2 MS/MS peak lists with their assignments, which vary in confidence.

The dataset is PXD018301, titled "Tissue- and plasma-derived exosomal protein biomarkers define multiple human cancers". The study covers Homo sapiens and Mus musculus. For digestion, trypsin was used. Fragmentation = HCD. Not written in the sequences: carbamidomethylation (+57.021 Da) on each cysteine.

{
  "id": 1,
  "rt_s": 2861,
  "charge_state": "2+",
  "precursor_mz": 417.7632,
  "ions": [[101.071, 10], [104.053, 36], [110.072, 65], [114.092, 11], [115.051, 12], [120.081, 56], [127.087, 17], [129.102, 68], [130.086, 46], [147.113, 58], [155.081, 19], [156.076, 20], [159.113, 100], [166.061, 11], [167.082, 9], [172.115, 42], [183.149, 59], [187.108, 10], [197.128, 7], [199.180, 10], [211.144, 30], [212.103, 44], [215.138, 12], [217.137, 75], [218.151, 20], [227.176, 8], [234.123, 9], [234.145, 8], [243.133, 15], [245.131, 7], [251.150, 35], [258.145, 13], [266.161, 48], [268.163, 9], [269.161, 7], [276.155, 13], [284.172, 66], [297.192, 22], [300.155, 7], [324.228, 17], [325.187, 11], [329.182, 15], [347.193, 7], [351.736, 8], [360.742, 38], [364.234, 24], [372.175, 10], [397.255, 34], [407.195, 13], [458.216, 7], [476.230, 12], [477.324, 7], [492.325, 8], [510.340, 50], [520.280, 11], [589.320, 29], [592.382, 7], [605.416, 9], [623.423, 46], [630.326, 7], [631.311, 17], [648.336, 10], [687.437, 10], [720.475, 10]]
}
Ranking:
* NPLLHLK: 75%
* NPLLLHK: 20%
Neutral mass: 833.512 Da
Fragment assignments, assuming the first: immonium H = 110.072; y1-H2O = 129.102; y1-NH3 = 130.086; y1 = 147.113; b2 = 212.103; a3 = 297.192; internal-PLL = 324.228; b3 = 325.187; y6^2+ = 360.742; internal-LLH = 364.234; y3 = 397.255; y4-H2O = 492.325; y4 = 510.340; y5 = 623.423; y6 = 720.475

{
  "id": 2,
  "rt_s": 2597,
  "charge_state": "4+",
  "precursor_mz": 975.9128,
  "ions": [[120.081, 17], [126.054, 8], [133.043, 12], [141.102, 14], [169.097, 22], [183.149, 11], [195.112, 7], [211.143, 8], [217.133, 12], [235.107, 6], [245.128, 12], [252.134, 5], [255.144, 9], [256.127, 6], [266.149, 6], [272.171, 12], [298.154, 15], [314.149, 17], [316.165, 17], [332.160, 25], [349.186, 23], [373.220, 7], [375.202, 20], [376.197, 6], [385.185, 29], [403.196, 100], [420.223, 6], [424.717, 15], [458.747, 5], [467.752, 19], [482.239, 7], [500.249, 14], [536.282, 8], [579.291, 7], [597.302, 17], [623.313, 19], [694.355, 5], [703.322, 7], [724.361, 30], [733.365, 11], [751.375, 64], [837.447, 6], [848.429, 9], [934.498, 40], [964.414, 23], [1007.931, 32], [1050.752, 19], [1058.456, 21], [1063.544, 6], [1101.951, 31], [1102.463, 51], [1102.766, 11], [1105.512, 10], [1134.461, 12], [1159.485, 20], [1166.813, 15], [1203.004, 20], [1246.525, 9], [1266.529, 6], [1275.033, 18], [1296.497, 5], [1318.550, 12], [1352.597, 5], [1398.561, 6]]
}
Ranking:
* PAFSPPPGPPCCSGSSDSTSGCSRDCEEPLTSYTPR: 40%
* APFSPPPGPPCCSGSSDSTSGCSRDCEEPLTSYTPR: 35%
Neutral mass: 3899.622 Da
Fragment assignments, assuming the first: immonium F = 120.081; immonium C(cam) = 133.043; a2 = 141.102; b2 = 169.097; internal-PL-CO = 183.149; internal-PP = 195.112; internal-PL = 211.143; internal-FS = 235.107; internal-PPG = 252.134; y2-NH3 = 255.144; y2 = 272.171; b3-H2O = 298.154; internal-FSP-H2O = 314.149; b3 = 316.165; internal-FSP = 332.160; internal-PPPG = 349.186; y3 = 373.220; a4 = 375.202; b4-H2O = 385.185; b4 = 403.196; y8-H2O^2+ = 458.747; y8^2+ = 467.752; b5-H2O = 482.239; b5 = 500.249; y4 = 536.282; b6-H2O = 579.291; b6 = 597.302; y5 = 623.313; b7 = 694.355; y6 = 724.361; b8-H2O = 733.365; b8 = 751.375; y7 = 837.447; b9 = 848.429; y8 = 934.498; y16^2+ = 964.414; y17^2+ = 1007.931; y28^3+ = 1050.752; y18^2+ = 1058.456; y9 = 1063.544; b11 = 1105.512; y31^3+ = 1134.461; y20^2+ = 1159.485; y32^3+ = 1166.813; y21^2+ = 1203.004; y22^2+ = 1246.525; y24^2+ = 1318.550; y25^2+ = 1398.561